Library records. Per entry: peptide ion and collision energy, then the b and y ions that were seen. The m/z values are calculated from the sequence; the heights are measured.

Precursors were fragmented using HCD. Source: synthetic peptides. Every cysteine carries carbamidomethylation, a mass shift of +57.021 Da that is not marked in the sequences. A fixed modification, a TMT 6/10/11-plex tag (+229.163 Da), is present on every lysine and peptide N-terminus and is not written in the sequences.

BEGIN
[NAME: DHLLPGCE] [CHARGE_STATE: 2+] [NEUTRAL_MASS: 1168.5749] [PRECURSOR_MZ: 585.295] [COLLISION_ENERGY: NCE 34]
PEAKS
148.06, 4 [y1]
308.09, 58 [y2]
345.20, 22 [b1]
354.72, 9 [b4++]
365.11, 18 [y3]
403.24, 1 [b5++]
431.75, 2 [b6++]
462.17, 100 [y4]
482.26, 66 [b2]
575.25, 4 [y5]
595.34, 84 [b3]
708.42, 58 [b4]
862.50, 2 [b6]
END

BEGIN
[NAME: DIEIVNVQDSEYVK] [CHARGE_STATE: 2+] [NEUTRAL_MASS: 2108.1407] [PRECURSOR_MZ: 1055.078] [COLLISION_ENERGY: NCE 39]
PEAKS
345.20, 55 [b1]
376.28, 52 [y1]
458.28, 21 [b2]
475.34, 20 [y2]
587.32, 100 [b3]
638.41, 21 [y3]
700.41, 48 [b4]
767.45, 5 [y4]
799.48, 26 [b5]
854.48, 22 [y5]
913.52, 24 [b6]
969.51, 8 [y6]
1012.59, 9 [b7]
1097.57, 7 [y7]
1140.65, 2 [b8]
1196.64, 3 [y8]
1255.67, 4 [b9]
1310.68, 5 [y9]
1409.75, 3 [y10]
1471.75, 1 [b11]
1522.83, 1 [y11]
END

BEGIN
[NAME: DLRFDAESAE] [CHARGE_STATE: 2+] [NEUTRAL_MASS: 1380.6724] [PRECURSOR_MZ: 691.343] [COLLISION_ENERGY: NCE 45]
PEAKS
148.06, 66 [y1]
219.10, 21 [y2]
306.13, 2 [y3]
345.20, 100 [b1]
438.74, 92 [b5++]
458.28, 30 [b2]
474.26, 6 [b6++]
538.78, 13 [b7++]
582.30, 5 [b8++]
614.38, 2 [b3]
761.45, 2 [b4]
876.48, 6 [b5]
924.41, 1 [y8]
1037.49, 16 [y9]
1076.56, 1 [b7]
END

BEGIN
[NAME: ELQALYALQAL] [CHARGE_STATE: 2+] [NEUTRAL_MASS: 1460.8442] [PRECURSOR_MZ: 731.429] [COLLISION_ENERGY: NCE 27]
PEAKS
132.10, 8 [y1]
203.14, 6 [y2]
331.20, 21 [y3]
444.28, 6 [y4]
515.32, 4 [y5]
600.36, 6 [b3]
671.39, 23 [b4]
678.38, 2 [y6]
784.48, 81 [b5]
947.54, 52 [b6]
1018.58, 100 [b7]
1131.66, 46 [b8]
1259.72, 6 [b9]
END

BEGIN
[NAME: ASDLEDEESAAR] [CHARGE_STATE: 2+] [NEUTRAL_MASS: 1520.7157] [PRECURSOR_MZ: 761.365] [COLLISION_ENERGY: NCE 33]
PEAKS
175.12, 60 [y1]
246.16, 6 [y2]
301.21, 39 [b1]
317.19, 5 [y3]
388.24, 13 [b2]
404.23, 53 [y4]
503.27, 100 [b3]
533.27, 29 [y5]
616.35, 19 [b4]
662.31, 84 [y6]
745.39, 37 [b5]
777.34, 22 [y7]
860.42, 71 [b6]
906.38, 7 [y8]
989.46, 20 [b7]
1019.46, 49 [y9]
1118.51, 19 [b8]
1134.49, 6 [y10]
1205.54, 8 [b9]
1221.52, 20 [y11]
1276.57, 8 [b10]
1347.61, 12 [b11]
END

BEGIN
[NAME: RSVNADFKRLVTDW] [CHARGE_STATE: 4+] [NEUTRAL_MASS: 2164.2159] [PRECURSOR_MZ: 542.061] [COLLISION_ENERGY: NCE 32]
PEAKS
193.64, 8 [b1++]
205.10, 37 [y1]
237.16, 14 [b2++]
286.69, 2 [b3++]
320.12, 26 [y2]
343.71, 9 [b4++]
379.23, 4 [b5++]
421.17, 2 [y3]
436.74, 100 [b6++]
459.61, 10 [b8+++]
473.30, 28 [b2]
510.28, 3 [b7++]
511.64, 11 [b9+++]
549.33, 2 [b10+++]
573.85, 2 [y7++]
582.36, 4 [b11+++]
616.04, 3 [b12+++]
647.38, 53 [y8++]
654.38, 22 [b13+++]
704.89, 8 [y9++]
740.41, 9 [y10++]
797.43, 9 [y11++]
846.97, 5 [y12++]
890.48, 3 [y13++]
END

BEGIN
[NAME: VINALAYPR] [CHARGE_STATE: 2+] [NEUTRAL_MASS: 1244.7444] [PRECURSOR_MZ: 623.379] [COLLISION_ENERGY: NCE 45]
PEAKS
175.12, 40 [y1]
272.17, 45 [y2]
329.24, 70 [b1]
435.24, 12 [y3]
442.32, 27 [b2]
506.27, 12 [y4]
556.37, 61 [b3]
619.36, 7 [y5]
627.40, 100 [b4]
690.39, 10 [y6]
740.49, 46 [b5]
804.44, 12 [y7]
811.52, 28 [b6]
917.52, 15 [y8]
END